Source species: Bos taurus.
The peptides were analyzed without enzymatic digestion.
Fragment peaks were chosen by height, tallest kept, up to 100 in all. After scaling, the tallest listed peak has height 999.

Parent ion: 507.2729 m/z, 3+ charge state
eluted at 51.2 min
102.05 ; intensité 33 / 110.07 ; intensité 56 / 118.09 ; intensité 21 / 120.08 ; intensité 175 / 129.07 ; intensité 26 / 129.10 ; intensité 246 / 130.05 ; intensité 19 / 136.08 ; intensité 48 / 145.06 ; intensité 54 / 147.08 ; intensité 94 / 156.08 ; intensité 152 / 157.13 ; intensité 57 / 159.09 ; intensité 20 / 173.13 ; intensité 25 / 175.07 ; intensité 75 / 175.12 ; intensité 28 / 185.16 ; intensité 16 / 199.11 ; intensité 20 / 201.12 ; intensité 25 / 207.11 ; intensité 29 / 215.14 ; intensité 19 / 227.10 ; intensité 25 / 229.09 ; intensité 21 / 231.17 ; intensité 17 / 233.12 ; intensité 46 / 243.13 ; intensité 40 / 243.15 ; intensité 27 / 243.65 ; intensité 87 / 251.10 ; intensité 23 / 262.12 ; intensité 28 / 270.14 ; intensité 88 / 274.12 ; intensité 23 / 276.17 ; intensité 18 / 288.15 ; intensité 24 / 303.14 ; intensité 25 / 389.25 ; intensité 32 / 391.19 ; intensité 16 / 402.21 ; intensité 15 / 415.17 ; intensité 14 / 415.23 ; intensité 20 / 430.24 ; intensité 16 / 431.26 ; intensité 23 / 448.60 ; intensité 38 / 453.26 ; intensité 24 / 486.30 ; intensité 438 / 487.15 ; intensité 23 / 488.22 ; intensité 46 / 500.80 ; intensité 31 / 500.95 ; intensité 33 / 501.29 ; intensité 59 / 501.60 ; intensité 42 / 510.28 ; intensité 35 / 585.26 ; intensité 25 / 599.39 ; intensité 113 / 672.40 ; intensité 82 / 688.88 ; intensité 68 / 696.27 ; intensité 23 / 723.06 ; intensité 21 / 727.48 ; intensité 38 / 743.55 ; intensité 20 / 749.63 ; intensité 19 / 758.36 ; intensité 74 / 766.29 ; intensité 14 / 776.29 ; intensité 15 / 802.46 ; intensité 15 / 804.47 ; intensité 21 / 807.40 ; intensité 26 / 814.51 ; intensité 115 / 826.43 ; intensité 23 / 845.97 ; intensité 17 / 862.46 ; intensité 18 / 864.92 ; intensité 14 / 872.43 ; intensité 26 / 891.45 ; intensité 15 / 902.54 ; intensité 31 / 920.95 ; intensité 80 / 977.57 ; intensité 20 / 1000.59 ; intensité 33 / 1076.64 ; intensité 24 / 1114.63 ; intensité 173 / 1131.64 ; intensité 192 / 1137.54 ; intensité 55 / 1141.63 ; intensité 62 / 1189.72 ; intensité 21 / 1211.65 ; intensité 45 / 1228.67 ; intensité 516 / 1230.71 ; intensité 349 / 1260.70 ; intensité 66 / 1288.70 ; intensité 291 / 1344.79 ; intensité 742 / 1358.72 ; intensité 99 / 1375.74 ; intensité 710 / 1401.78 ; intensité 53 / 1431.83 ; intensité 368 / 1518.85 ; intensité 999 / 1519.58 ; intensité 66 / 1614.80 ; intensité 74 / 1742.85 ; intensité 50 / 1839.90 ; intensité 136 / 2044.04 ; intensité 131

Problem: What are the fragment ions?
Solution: {"175.12": "y1 +R", "276.17": "y2 +T", "389.25": "y3 +L", "486.30": "y4 +P", "243.65": "y4++", "599.39": "y5 +L", "727.48": "y6 +K", "814.51": "y7 +S", "1000.59": "y8 +W", "500.80": "y8++", "1114.63": "y9 +N", "1228.67": "y10 +N", "1375.74": "y11 +F", "145.06": "b2 +GS", "1211.65": "y10-NH3", "1358.72": "y11-NH3", "274.12": "b3-H2O", "776.29": "b7-NH3", "501.60": "prec-NH3+++", "402.21": "int. WSK", "415.17": "int. NNW", "120.08": "F immonium", "159.09": "W immonium"}

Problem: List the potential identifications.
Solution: GSFNNWSKLPLTR
Confidence: almost certain, 99%
Probably co-isolated: SSLVLRFVKGQFH, 3+, precursor 506.63. Ions: y1 156.08, b2 175.07, b3 288.15, y2 303.14, y4 488.22, b8 902.54, y9 1131.64, y10 1230.71